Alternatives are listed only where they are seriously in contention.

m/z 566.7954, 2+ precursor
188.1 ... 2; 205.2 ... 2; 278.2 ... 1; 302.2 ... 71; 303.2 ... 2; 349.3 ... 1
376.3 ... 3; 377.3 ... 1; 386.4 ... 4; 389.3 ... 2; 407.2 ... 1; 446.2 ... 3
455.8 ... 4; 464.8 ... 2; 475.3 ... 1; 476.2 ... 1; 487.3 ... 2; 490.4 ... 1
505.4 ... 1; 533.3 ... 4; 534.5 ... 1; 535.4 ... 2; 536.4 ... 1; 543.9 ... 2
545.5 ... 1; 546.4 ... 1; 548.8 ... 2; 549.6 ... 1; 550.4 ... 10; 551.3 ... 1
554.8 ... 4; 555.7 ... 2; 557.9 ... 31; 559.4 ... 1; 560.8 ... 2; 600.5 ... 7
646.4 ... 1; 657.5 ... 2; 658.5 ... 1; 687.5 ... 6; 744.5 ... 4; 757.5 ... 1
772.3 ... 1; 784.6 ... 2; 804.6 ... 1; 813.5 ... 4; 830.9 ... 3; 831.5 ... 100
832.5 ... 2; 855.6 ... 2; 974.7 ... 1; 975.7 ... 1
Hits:
  (tmt)-EQLSGSPW | confident
Molecular formula: C48[13C]4H78N11[15N]O16
Calculated monoisotopic mass: 1131.5763 Da
Precursor mass error: -0.1 ppm
Share of listed intensity explained: 75%
Backbone bonds with an ion: 4 of 7
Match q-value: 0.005
Termini: one end was not made by the enzyme
Order not fixed by the main ion series: E1-L3, P7-W8
Ions assigned:
188.1 ... 2 (?); 205.2 ... 2 (?); 278.2 ... 1 (?); 302.2 ... 71 (y2); 303.2 ... 2 (?); 349.3 ... 1 (?)
376.3 ... 3 (?); 377.3 ... 1 (?); 386.4 ... 4 (?); 389.3 ... 2 (y3); 407.2 ... 1 (?); 446.2 ... 3 (y4)
455.8 ... 4 (?); 464.8 ... 2 (?); 475.3 ... 1 (?); 476.2 ... 1 (?); 487.3 ... 2 (?); 490.4 ... 1 (?)
505.4 ... 1 (?); 533.3 ... 4 (y5); 534.5 ... 1 (?); 535.4 ... 2 (?); 536.4 ... 1 (?); 543.9 ... 2 (?)
545.5 ... 1 (?); 546.4 ... 1 (?); 548.8 ... 2 (?); 549.6 ... 1 (?); 550.4 ... 10 (?); 551.3 ... 1 (?)
554.8 ... 4 (?); 555.7 ... 2 (?); 557.9 ... 31 (precursor-H2O++); 559.4 ... 1 (?); 560.8 ... 2 (?); 600.5 ... 7 (b3)
646.4 ... 1 (?); 657.5 ... 2 (?); 658.5 ... 1 (?); 687.5 ... 6 (b4); 744.5 ... 4 (b5); 757.5 ... 1 (?)
772.3 ... 1 (?); 784.6 ... 2 (?); 804.6 ... 1 (?); 813.5 ... 4 (b6-H2O); 830.9 ... 3 (?); 831.5 ... 100 (b6)
832.5 ... 2 (b6 M+1); 855.6 ... 2 (?); 974.7 ... 1 (?); 975.7 ... 1 (?)

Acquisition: Sample organism: Homo sapiens. Sample conditions: run type: fraction series; strain: Jurkat; material: cells; health: T-cell acute lymphoblastic leukemia cell line; time: 4 hours; tmt channels: vehicle (DMSO) x3, ALV1 1 µM, ALV2 1 µM; fraction: 17. Cleaved with trypsin. Recorded with CID fragmentation (instrument: Orbitrap Fusion Lumos). The fragment scans are low resolution (about ±0.5 m/z).